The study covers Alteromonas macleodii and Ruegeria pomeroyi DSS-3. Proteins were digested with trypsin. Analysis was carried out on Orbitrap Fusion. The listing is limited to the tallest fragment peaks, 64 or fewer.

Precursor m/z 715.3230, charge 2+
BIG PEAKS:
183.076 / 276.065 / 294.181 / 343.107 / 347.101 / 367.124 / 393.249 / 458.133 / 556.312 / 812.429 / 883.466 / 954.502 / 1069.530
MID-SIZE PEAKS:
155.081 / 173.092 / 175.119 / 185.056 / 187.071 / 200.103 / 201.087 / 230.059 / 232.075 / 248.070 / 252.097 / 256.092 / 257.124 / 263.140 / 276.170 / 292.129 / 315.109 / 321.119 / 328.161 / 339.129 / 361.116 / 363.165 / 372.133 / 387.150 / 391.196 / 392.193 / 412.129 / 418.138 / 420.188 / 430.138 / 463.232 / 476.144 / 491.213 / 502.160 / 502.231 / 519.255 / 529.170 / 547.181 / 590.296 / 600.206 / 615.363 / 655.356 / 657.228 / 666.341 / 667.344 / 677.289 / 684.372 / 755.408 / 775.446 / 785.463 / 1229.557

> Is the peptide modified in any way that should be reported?
Yes. Mods: carbamidomethylation on C3.

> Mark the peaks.
a2: 173.092
b2-18: 183.076
internal-DA: 187.071
internal-AQ: 200.103
b2: 201.087
internal-AC[Carbamidomethyl]: 232.075
internal-C[Carbamidomethyl]D-28: 248.070
internal-GAQ: 257.124
internal-YV: 263.140
internal-C[Carbamidomethyl]D: 276.065
y2-18: 276.170
internal-QY: 292.129
y2: 294.181
internal-AGAQ: 328.161
b3-18: 343.107
internal-AC[Carbamidomethyl]D: 347.101
b3: 361.116
internal-AQY: 363.165
internal-QYV: 391.196
y3: 393.249
internal-AC[Carbamidomethyl]DA: 418.138
internal-GAQY: 420.188
b4-18: 458.133
b4: 476.144
b5-18: 529.170
b5: 547.181
y4: 556.312
b6-18: 600.206
b7-18: 657.228
y5-17: 667.344
y5: 684.372
y6: 755.408
y7: 812.429
y8: 883.466
y9: 954.502
y10: 1069.530
y11: 1229.557

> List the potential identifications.
EAC[Carbamidomethyl]DAAGAQYVFK
Confidence: very strong
Runners-up: none

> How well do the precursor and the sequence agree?
The calculated m/z is 715.3245, so the error is -2.0 ppm.